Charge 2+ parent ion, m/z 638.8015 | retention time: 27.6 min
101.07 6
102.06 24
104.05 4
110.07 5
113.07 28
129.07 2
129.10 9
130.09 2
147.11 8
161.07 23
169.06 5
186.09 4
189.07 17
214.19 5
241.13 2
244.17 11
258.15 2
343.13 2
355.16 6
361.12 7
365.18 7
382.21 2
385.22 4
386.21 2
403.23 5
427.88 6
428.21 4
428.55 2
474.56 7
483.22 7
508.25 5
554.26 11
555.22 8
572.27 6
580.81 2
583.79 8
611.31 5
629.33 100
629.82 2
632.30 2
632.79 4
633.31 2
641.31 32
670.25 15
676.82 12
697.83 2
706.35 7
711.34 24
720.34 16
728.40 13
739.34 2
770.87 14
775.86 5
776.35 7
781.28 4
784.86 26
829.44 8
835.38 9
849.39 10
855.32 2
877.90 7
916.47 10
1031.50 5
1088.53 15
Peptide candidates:
1. GMGDSTVPEQQK: 0.90
Formula: C51H85N15O21S
Precursor mass error: +9.3 ppm
Intensity explained: 45%
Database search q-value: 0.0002
Precursor neutral mass: 1275.588 Da
Residues the ladder does not order: G1-M2, P8-E9
Marked peaks: y5 (629.33), Imm-E (102.06), a2 (161.07), b2 (189.07), y10 (1088.53), y6 (728.40), y8 (916.47), y1-H2O (129.10), y1 (147.11), y7 (829.44), b4 (361.12), PEQQ internal (483.22), PEQ internal (355.16), Imm-Q (101.07), y9 (1031.50), y3 (403.23), y5-H2O (611.31), Imm-M (104.05), y3-H2O (385.22), y3-NH3 (386.21), y2-NH3 (258.15), y1-NH3 (130.09)

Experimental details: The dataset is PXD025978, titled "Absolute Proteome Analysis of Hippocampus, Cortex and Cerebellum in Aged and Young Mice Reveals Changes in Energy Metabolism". This sample is of Mus musculus origin. Proteins were proteolysed with trypsin. The spectra come from Q Exactive HF, and fragmentation was by HCD.